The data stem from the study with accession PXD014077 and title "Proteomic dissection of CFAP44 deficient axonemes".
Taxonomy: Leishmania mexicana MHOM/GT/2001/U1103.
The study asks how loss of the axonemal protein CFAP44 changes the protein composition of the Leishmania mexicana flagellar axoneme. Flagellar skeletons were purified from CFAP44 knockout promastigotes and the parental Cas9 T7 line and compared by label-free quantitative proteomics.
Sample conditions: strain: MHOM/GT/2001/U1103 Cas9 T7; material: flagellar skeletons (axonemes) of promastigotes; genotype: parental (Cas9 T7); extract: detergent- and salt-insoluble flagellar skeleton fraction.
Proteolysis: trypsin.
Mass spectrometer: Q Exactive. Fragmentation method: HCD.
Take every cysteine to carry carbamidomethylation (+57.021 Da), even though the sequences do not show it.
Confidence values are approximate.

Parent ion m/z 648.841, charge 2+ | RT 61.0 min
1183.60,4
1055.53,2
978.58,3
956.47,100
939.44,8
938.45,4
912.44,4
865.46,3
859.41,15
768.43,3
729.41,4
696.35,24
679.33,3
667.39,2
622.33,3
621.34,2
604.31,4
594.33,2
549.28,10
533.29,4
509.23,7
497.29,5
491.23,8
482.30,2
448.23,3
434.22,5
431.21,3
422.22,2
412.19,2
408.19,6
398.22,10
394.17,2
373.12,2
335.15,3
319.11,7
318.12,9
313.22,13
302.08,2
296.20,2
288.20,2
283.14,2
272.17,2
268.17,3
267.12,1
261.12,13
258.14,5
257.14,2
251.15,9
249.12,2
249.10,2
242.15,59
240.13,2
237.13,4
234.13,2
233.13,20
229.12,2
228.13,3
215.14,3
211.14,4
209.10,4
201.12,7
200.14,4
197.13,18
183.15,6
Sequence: LGAVPYFTLCR (firm, 99%)
Chemical formula: C60H93N15O15S; Calculated mass: 1295.6696 Da; Matched intensity: 66%; Bond coverage: 8 of 10; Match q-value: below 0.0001; From protein: Abnormal spindle-like microcephaly-associated protein ASH domain-containing protein (LMXM_36_2880, E9AT66); Position in protein: 1386-1396; Precursor neutral mass: 1295.667 Da
Fragment matches:
| m/z | ion |
|---|---|
| 197.13 | VP internal |
| 215.14 | TL internal |
| 228.13 | GAV internal |
| 233.13 | PY-CO internal |
| 242.15 | b3 |
| 249.12 | FT internal |
| 261.12 | PY internal |
| 268.17 | AVP internal |
| 318.12 | y2-NH3 |
| 335.15 | y2 |
| 408.19 | PYF internal |
| 431.21 | y3-NH3 |
| 448.23 | y3 |
| 549.28 | y4 |
| 679.33 | y5-NH3 |
| 696.35 | y5 |
| 859.41 | y6 |
| 938.45 | y7-H2O |
| 939.44 | y7-NH3 |
| 956.47 | y7 |
| 1055.53 | y8 |
| 1183.60 | y10 |